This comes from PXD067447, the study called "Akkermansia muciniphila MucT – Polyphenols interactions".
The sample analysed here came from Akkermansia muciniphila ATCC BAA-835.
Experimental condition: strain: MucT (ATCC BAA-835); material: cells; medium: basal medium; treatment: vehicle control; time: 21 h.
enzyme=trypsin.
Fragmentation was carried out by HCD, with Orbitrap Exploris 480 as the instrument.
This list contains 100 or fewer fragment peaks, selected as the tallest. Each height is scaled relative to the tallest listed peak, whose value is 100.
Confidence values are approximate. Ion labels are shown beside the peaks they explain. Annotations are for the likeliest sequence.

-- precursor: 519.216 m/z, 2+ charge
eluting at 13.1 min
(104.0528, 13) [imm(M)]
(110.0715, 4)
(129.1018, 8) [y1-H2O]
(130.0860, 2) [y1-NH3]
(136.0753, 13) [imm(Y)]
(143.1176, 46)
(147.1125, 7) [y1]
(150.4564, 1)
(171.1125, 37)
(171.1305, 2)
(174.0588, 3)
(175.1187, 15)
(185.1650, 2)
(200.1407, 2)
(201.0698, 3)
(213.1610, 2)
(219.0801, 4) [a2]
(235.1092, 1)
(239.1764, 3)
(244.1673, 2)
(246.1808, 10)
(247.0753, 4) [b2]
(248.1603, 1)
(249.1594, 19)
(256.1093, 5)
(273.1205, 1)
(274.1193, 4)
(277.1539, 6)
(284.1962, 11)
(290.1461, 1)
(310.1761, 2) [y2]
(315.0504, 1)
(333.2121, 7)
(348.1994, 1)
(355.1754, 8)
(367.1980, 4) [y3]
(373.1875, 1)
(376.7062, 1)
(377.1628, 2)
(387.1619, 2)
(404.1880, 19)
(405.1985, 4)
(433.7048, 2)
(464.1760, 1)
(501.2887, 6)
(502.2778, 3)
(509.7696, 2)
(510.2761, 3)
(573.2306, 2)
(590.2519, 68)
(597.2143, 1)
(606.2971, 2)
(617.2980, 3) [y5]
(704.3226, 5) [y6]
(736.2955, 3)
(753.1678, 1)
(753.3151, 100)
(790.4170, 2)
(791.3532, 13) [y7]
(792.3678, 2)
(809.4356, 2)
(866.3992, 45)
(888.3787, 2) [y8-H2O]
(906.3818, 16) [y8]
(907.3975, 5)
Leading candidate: MDSSSYGYK
Match probability: 99%
Mods: none | Chemical formula: C44H64N10O17S | Theoretical neutral mass: 1036.4172 Da | Intensity explained: 17% | Cleavages seen: 7 of 8 | Source protein: Prepilin-type N-terminal cleavage/methylation domain-containing protein (Amuc_1524, B2ULF8) | Taxon: Akkermansia muciniphila